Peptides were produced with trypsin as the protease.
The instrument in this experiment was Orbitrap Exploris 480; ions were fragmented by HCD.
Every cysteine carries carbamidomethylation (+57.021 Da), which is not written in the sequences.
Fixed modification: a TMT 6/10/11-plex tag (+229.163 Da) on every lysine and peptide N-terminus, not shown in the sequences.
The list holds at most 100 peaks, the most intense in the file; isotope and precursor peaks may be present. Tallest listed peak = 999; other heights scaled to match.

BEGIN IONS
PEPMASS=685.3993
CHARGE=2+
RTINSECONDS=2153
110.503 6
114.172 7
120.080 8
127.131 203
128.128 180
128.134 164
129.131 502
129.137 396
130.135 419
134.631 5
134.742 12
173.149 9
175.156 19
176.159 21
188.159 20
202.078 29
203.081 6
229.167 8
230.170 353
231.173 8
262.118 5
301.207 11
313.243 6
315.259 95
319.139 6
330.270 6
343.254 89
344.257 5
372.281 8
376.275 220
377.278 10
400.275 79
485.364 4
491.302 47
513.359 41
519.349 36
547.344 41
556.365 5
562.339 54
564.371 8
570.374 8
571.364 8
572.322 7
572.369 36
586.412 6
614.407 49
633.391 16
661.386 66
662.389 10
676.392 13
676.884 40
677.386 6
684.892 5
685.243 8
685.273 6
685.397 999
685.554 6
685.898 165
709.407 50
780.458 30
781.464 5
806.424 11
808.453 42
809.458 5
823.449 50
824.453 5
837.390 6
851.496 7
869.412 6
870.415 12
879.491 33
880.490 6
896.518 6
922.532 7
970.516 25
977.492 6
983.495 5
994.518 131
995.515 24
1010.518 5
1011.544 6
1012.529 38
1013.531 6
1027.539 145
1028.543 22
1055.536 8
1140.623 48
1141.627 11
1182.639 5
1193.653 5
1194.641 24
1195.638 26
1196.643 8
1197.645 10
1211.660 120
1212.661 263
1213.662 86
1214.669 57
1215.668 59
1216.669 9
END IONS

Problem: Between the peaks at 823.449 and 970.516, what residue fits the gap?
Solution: It works out to 147.067, which fits phenylalanine (F) (residue mass 147.068).

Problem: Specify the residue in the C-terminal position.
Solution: The residue is lysine (K).

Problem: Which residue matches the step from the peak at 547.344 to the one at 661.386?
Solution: Observed 114.042, residue mass 114.043, matched to asparagine (N).

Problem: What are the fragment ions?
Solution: immonium F (120.080), tag reporter (127.131), tag reporter (128.128), tag reporter (128.134), tag reporter (129.131), tag reporter (129.137), tag reporter (130.135), intact tag (230.170), intact tag M+1 (231.173), internal FN (262.118), a1 (315.259), internal GFN (319.139), b1 (343.254), b1 M+1 (344.257), a2 (372.281), y1 (376.275), y1 M+1 (377.278), b2 (400.275), y2 (491.302), a3 (519.349), b3 (547.344), y3 (562.339), a4 (633.391), b4 (661.386), b4 M+1 (662.389), p-H2O^2 (676.392), p-NH3^2 (676.884), p-NH3^2 M+1 (677.386), p^2 (685.397), p^2 M+1 (685.898), y4 (709.407), a5 (780.458), a5 M+1 (781.464), y5-NH3 (806.424), b5 (808.453), b5 M+1 (809.458), y5 (823.449), y5 M+1 (824.453), a6 (851.496), b6 (879.491), b6 M+1 (880.490), y6 (970.516), b7-NH3 (977.492), b7 (994.518), b7 M+1 (995.515), y7-NH3 (1010.518), y7 (1027.539), y7 M+1 (1028.543)

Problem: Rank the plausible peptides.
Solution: IGFNFADK
ID confidence: 0.99

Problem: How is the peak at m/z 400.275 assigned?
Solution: m/z 400.275 = b2; the first 2 residues (IG), charge 1+.